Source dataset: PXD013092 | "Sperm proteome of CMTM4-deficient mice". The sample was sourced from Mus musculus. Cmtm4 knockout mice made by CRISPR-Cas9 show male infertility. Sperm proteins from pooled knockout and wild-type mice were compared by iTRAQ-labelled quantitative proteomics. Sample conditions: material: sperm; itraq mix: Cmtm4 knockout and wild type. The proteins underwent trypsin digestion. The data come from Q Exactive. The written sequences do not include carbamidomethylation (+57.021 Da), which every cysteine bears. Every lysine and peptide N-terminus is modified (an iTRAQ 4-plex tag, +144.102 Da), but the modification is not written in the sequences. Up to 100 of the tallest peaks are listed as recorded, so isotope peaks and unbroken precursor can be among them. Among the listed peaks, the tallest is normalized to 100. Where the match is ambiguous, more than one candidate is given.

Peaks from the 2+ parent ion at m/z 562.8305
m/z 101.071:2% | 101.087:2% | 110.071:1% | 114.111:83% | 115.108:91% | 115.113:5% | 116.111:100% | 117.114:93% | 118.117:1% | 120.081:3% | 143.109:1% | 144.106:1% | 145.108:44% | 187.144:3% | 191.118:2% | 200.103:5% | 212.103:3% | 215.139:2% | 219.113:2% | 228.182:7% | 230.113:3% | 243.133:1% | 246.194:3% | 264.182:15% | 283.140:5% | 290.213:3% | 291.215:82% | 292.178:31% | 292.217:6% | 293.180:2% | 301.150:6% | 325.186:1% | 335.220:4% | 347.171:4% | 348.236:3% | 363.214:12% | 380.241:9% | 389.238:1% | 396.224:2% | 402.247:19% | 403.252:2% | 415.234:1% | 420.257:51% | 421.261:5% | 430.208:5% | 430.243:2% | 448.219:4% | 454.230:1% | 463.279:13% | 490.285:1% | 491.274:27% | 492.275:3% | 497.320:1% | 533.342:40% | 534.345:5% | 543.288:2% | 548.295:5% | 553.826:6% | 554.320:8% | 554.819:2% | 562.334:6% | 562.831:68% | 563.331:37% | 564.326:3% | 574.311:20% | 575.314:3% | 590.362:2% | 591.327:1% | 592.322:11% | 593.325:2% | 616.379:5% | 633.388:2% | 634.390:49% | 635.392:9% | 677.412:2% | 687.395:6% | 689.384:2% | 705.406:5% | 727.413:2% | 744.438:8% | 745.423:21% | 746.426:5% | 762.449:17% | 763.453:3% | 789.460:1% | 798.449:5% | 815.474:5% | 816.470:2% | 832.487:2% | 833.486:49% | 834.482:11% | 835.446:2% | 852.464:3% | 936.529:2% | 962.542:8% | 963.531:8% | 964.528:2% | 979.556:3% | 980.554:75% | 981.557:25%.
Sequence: FAQTLEK
ID confidence: 0.99
Not ruled out: nothing close
PTMs: only the fixed ones | Chemical formula: C46[13C]6H85N11[15N]2O14 | Calculated monoisotopic mass: 1123.6481 Da | Mass error: -1.5 ppm | Matched intensity: 84% | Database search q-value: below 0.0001
Fragment ions: 101.071 -> Q immonium, 114.111 -> reporter ion, 115.108 -> reporter ion, 115.113 -> reporter ion, 116.111 -> reporter ion, 117.114 -> reporter ion, 118.117 -> reporter ion isotope, 120.081 -> F immonium, 145.108 -> intact tag, 187.144 -> int(TL-CO), 200.103 -> int(AQ), 212.103 -> int(QT-H2O), 215.139 -> int(TL), 230.113 -> int(QT), 243.133 -> int(LE), 264.182 -> a1, 283.140 -> int(AQT-H2O), 291.215 -> y1, 292.178 -> b1, 292.217 -> y1 isotope, 293.180 -> b1 isotope, 301.150 -> int(AQT), 335.220 -> a2, 363.214 -> b2, 402.247 -> y2-H2O, 403.252 -> y2-H2O isotope, 420.257 -> y2, 421.261 -> y2 isotope, 463.279 -> a3, 491.274 -> b3, 492.275 -> b3 isotope, 533.342 -> y3, 534.345 -> y3 isotope, 553.826 -> precursor-H2O++, 554.320 -> precursor-NH3++, 554.819 -> precursor-NH3++ isotope, 562.831 -> precursor++, 563.331 -> precursor++ isotope, 564.326 -> a4, 574.311 -> b4-H2O, 575.314 -> b4-H2O isotope, 592.322 -> b4, 593.325 -> b4 isotope, 616.379 -> y4-H2O, 634.390 -> y4, 635.392 -> y4 isotope, 677.412 -> a5, 687.395 -> b5-H2O, 705.406 -> b5, 744.438 -> y5-H2O, 745.423 -> y5-NH3, 746.426 -> y5-NH3 isotope, 762.449 -> y5, 763.453 -> y5 isotope, 815.474 -> y6-H2O, 816.470 -> y6-H2O isotope, 833.486 -> y6, 834.482 -> y6 isotope